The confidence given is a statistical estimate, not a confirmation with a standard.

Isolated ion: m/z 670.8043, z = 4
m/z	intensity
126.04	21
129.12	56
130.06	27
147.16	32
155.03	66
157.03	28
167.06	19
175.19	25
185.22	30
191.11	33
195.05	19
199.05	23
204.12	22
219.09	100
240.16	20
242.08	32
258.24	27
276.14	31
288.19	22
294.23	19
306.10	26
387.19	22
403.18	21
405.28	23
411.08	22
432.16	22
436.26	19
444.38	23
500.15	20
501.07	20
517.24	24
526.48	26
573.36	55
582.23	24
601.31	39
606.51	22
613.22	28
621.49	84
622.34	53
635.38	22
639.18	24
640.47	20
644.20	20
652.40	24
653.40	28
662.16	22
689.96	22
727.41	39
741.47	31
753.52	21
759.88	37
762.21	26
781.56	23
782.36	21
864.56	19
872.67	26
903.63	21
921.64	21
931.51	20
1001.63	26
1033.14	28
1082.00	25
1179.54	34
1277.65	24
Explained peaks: y1 +K at 147.16; y2 +E at 276.14; y3 +E at 405.28; y5 +PV at 601.31; y8²⁺ +HQS[Phospho] at 517.24; y10 +PF at 1277.65; y11²⁺ +T at 689.96; y16²⁺ at 921.64; y21³⁺ at 759.88; b2 +M[Oxidation]A at 219.09; b3 +S at 306.10; b4 +P at 403.18; b5 +P at 500.15; y1-H2O at 129.12; y2-H2O at 258.24; y3-H2O at 387.19; y10-H3PO4 at 1179.54; y19-H2O²⁺ at 1033.14; b3-H2O at 288.19; a2 at 191.11; y20³⁺ or y21-H3PO4³⁺ at 727.41; b8 or b16-H2O²⁺ at 741.47; y16-H3PO4²⁺ or y15²⁺ at 872.67
Shortlist: {"M[Oxidation]ASPPPSGPPSAAHTPFHQS[Phospho]PVEEK with an M+1 precursor": "firm, 99%"}
PTMs: oxidation on M1 and phosphorylation on S20
Share of listed intensity explained: 40%
From protein: Microtubule-associated protein 1A (Map1a, Q9QYR6)
Protein positions: 989-1013
Organism: Mus musculus
Neutral mass: 2679.188 Da (M+1 peak)
Stretches of unproven order: M1-A2, P6-P9, P10-H14, P16-F17, H18-S20, P21-V22

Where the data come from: Sample: Mus musculus. Instrument = Orbitrap Fusion Lumos. MS2 resolution: low (0.5 m/z tolerance).